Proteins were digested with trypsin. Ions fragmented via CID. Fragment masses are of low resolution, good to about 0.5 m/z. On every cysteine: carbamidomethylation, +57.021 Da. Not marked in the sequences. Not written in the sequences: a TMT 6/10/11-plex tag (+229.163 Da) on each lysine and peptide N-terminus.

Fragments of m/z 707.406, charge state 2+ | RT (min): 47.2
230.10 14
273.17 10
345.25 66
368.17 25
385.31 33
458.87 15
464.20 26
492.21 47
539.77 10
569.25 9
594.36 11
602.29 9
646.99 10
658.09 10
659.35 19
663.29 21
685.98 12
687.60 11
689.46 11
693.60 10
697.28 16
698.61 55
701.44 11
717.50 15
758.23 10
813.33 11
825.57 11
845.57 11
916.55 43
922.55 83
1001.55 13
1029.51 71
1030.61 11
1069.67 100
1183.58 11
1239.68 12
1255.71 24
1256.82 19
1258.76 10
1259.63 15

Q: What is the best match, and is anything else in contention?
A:
- DFPQQAIPLR | 0.99

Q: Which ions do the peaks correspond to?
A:
385.31 y3
825.57 y7
922.55 y8
1069.67 y9
345.25 b1
492.21 b2
717.50 b4
845.57 b5
916.55 b6
1029.51 b7
1239.68 b9
368.17 y3-NH3
464.20 a2
689.46 a4
1001.55 a7
698.61 p-H2O++
1030.61 b7 13C

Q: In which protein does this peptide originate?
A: Tripartite motif-containing protein 10 (Trim10, Q9WUH5, Mus musculus), residues 282 to 291.